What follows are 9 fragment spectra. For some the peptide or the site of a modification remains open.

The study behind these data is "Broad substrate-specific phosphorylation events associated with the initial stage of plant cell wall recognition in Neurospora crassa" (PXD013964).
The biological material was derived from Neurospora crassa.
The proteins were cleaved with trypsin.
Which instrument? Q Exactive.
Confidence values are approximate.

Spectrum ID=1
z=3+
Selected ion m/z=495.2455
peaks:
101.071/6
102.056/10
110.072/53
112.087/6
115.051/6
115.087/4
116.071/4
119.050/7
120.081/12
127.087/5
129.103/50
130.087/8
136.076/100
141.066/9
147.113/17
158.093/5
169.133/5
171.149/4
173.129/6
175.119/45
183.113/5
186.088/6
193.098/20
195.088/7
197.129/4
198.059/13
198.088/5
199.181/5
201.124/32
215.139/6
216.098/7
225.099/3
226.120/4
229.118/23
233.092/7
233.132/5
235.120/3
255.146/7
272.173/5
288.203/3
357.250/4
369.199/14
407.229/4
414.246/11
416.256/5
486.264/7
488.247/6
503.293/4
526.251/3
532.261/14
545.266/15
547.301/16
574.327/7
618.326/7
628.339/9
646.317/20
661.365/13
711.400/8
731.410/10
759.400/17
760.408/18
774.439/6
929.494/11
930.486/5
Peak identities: 175.119 = y1 +R; 369.199 = y3 +GH; 532.261 = y4 +Y; 759.400 = y6 +NI; 929.494 = y8 +GL; 115.051 = b2 +GG; 186.088 = b3 +A; 158.093 = a3; 198.088 = int(GAS-H2O); 216.098 = int(GAS); 110.072 = H immonium; 112.087 = R-NH3 immonium; 136.076 = Y immonium; 760.408 = y6 isotope
Possible peptides:
- GGASGSHGLNIYGHR as its M+1 isotope [0.99]
Calculated mass: 1481.7124 Da | Matched intensity: 40%

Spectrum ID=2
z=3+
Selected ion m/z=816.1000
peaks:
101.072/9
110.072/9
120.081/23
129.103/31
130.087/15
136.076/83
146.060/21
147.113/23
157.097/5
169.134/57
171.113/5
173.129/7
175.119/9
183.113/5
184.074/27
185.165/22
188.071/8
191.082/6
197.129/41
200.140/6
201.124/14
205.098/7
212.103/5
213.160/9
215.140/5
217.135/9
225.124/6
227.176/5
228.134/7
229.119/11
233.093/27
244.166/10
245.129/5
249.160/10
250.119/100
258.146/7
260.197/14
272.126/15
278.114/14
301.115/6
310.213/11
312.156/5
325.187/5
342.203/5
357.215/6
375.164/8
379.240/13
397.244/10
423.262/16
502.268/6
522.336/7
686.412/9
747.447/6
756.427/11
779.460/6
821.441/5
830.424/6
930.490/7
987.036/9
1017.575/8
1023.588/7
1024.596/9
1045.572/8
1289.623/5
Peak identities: 147.113 = y1 +K; 260.197 = y2 +L; 423.262 = y3 +Y; 522.336 = y4 +V; 779.460 = y7 +TGV; 1023.588 = y9 +PF; 1289.623 = y11 +D(na)E; 830.424 = y15(2+); 930.490 = y17(2+) +SI; 987.036 = y18(2+) +L; 278.114 = b2 +NY; 375.164 = b3 +P; 129.103 = y1-H2O; 130.087 = y1-NH3; 821.441 = y15-H2O(2+); 250.119 = a2; 258.146 = int(SIG); 310.213 = int(PVL); 357.215 = int(TGVV); 397.244 = int(PVLS); 502.268 = int(PFTGV); 120.081 = F immonium; 136.076 = Y immonium
Possible peptides:
- NYPVLSIGSLLDEPFTGVVYLK with a sodium ion in place of a proton (+21.982 Da); the site is not settled [0.90]

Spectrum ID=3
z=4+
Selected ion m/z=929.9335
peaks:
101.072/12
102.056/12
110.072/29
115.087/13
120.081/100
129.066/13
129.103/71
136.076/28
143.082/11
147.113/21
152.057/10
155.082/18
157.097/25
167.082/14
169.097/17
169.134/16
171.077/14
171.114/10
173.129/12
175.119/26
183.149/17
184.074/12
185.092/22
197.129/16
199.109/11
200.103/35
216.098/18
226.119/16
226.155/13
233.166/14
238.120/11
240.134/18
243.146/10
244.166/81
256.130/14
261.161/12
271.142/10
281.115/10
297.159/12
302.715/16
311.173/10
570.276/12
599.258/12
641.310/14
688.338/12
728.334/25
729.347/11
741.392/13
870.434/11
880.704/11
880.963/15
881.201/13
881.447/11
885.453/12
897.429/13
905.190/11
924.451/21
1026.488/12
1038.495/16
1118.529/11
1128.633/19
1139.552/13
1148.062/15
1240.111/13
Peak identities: 147.113 = y1 +K; 244.166 = y2 +P; 741.392 = y6; 261.161 = b2 +IF; 641.310 = b5 +EHN; 728.334 = b6 +S; 924.451 = b8 +PV; 1038.495 = b9 +N; 1139.552 = b10 +T; 570.276 = b10(2+); 129.103 = y1-H2O; 226.155 = y2-H2O; 1148.062 = y21-H3PO4(2+); 1240.111 = y23-H3PO4(2+); 243.146 = b2-H2O; 233.166 = a2; 905.190 = precursor-H3PO4(4+); 238.120 = int(PSA-H2O); 256.130 = int(PSA); 311.173 = int(PVN); 102.056 = E immonium; 110.072 = H immonium; 120.081 = F immonium
Possible peptides:
- IFEHNSPVNTPSPSAATEEISKNDLES(ph)PERDPK as its M+1 isotope [0.75]
- other [0.25]

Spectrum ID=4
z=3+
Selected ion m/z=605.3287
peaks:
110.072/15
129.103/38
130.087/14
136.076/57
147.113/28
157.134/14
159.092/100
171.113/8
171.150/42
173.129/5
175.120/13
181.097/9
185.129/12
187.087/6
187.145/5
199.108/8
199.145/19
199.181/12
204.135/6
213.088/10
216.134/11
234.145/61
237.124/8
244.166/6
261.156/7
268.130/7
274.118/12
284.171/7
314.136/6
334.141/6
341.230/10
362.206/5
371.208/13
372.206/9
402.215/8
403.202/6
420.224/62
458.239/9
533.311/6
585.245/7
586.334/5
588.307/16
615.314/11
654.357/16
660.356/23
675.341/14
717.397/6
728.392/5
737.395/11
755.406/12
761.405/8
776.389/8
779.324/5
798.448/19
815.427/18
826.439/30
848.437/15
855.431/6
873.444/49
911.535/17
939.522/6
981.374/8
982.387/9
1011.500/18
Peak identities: 175.120 = y1 +R; 588.307 = y6; 675.341 = y7 +S; 776.389 = y8 +T; 873.444 = y9 +P; 341.230 = b3 +RAI; 654.357 = b6 +PTD; 755.406 = b7 +T; 826.439 = b8 +A; 939.522 = b9 +I; 237.124 = y5-H2O(2+); 855.431 = y9-H2O; 737.395 = b7-H2O; 798.448 = a8; 911.535 = a9
Possible peptides:
- RAIPTDTAIPTSPSAASR as its M+2 isotope [0.99]
Calculated mass: 1810.9537 Da | Matched intensity: 23%

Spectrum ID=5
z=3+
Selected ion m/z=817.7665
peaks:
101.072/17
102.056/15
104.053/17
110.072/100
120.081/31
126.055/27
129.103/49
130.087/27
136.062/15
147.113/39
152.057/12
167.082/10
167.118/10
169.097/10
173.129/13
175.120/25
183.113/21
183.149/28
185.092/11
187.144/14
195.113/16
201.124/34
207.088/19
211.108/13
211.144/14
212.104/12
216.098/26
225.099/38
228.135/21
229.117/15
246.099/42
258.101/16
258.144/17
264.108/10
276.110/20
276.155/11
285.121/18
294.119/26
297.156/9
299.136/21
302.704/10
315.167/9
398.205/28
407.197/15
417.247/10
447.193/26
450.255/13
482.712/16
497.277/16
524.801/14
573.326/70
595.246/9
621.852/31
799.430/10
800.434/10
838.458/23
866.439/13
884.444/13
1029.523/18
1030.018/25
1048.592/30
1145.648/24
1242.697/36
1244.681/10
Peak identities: 147.113 = y1 +K; 450.255 = y4 +TTT; 838.458 = y8; 1048.592 = y10 +PI; 524.801 = y10(2+); 1145.648 = y11 +P; 573.326 = y11(2+); 1242.697 = y12 +P; 621.852 = y12(2+); 216.098 = b2 +TN; 595.246 = b5 +S(ph)IV; 129.103 = y1-H2O; 130.087 = y1-NH3; 285.121 = b3-H3PO4; 398.205 = b4-H3PO4; 497.277 = b5-H3PO4; 884.444 = b9-H3PO4; 297.156 = int(VSQ-H2O); 315.167 = int(VSQ); 101.072 = Q immonium
Possible peptides:
- TNS(ph)IVSQTAILPPPISTTVTTTK as its M+1 isotope [0.90]
Calculated mass: 2449.2717 Da | Matched intensity: 37%

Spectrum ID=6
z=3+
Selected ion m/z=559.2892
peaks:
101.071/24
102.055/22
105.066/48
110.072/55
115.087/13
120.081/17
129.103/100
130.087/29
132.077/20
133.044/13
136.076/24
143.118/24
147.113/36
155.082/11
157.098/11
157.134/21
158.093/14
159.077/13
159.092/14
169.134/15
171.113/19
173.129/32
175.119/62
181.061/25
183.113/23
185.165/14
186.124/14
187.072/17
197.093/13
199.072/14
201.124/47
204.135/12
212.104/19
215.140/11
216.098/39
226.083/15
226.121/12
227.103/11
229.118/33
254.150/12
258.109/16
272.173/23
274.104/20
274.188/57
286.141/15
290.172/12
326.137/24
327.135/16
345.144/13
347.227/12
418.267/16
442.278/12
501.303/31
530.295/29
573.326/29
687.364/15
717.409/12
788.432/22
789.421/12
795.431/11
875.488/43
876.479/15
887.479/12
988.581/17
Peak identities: 147.113 = y1 +K; 290.172 = y2 +E(me); 418.267 = y3 +K; 717.409 = y6 +DAL; 875.488 = y8 +SA; 988.581 = y9 +L; 687.364 = y13(2+); 216.098 = b2 +SQ; 129.103 = y1-H2O; 130.087 = y1-NH3; 201.124 = y3-NH3(2+); 199.072 = b2-NH3; 101.071 = Q immonium; 102.055 = E immonium
Possible peptides:
- SQSGEQALSADALKE(me)K [0.90]
Calculated mass: 1674.8424 Da | Matched intensity: 29%

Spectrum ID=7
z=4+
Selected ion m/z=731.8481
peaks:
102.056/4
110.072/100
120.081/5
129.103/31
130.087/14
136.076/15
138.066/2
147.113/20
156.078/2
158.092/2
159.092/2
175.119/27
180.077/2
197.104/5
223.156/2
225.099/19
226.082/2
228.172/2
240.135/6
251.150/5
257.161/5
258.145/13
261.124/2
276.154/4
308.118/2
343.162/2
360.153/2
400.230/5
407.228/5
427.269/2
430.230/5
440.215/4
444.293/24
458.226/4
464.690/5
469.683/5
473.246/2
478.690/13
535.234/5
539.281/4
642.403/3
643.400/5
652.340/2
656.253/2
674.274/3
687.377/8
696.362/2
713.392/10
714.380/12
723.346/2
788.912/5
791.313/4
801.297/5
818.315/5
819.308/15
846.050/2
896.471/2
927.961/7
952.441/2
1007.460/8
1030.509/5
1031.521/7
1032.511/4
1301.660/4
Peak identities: 147.113 = y1 +K; 276.154 = y2 +E; 1301.660 = y11; 788.912 = y13(2+) +FK; 927.961 = y15(2+) +YD; 225.099 = b2 +HS; 656.253 = b6; 819.308 = b7 +Y; 478.690 = b8(2+) +H; 535.234 = b9(2+) +L; 674.274 = b11(2+) +YD; 129.103 = y1-H2O; 130.087 = y1-NH3; 258.145 = y2-H2O; 801.297 = b7-H2O; 469.683 = b8-H2O(2+); 197.104 = a2; 791.313 = a7; 223.156 = int(HL-CO); 251.150 = int(HL); 102.056 = E immonium; 110.072 = H immonium; 120.081 = F immonium; 136.076 = Y immonium
Possible peptides:
- HSMENGYHLYDFKGEQLREEAIEK as its M+1 isotope [0.90]
Calculated mass: 2922.3607 Da | Matched intensity: 60%

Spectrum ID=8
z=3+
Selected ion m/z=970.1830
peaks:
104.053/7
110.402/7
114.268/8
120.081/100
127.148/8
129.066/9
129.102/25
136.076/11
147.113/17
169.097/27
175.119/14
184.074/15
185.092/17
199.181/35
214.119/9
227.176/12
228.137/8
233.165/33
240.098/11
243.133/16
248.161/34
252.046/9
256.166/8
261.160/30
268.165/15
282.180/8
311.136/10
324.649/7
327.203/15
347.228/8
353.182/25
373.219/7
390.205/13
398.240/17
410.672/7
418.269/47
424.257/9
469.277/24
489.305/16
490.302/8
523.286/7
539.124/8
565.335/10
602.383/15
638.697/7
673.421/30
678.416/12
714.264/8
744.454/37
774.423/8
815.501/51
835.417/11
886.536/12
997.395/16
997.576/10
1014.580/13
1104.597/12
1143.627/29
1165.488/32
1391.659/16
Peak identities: 147.113 = y1 +K; 248.161 = y2 +T; 347.228 = y3 +V; 418.269 = y4 +A; 489.305 = y5 +A; 602.383 = y6 +L; 673.421 = y7 +A; 744.454 = y8 +A; 815.501 = y9 +A; 886.536 = y10 +A; 1014.580 = y11 +Q; 1143.627 = y12 +E; 227.176 = b2 +LI; 678.416 = b7; 1391.659 = b14; 129.102 = y1-H2O; 997.576 = y11-NH3; 490.302 = b5-H2O; 199.181 = a2; 169.097 = int(PA); 185.092 = int(PS); 214.119 = int(AAA); 233.165 = int(LF-CO); 243.133 = int(LE); 256.166 = int(AAL); 261.160 = int(LF); 268.165 = int(PAV); 282.180 = int(PAL); 327.203 = int(AAAL); 353.182 = int(PSPA); 523.286 = int(PSPAVA); 120.081 = F immonium
Possible peptides:
- LIPSPAVAEDDDPALFLEQAAAALAAVTK as its M+1 isotope [0.99]
Calculated mass: 2906.5277 Da | Matched intensity: 70%

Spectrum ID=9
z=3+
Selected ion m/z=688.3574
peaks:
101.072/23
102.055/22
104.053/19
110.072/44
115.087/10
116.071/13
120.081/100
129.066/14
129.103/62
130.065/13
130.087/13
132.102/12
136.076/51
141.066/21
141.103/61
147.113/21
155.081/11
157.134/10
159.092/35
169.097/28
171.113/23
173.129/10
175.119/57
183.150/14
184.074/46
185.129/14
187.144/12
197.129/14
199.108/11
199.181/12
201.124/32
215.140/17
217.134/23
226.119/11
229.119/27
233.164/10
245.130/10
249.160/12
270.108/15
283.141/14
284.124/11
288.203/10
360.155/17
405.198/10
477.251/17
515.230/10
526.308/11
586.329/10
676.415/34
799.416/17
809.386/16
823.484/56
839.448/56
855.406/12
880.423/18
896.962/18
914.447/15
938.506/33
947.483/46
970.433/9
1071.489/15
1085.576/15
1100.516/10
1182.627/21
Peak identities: 175.119 = y1 +R; 288.203 = y2 +L; 676.415 = y6; 823.484 = y7 +F; 938.506 = y8 +D; 1085.576 = y9 +F; 1182.627 = y10 +P; 839.448 = y15(2+); 896.962 = y16(2+) +D; 947.483 = y17(2+) +T; 169.097 = b2 +AP; 880.423 = b9; 141.103 = a2; 283.141 = int(PGQ); 360.155 = int(PFD); 101.072 = Q immonium; 120.081 = F immonium
Possible peptides:
- APTDGRPGQPFDFGAFLLR as its M+1 isotope [0.99]
Calculated mass: 2061.0432 Da | Matched intensity: 42%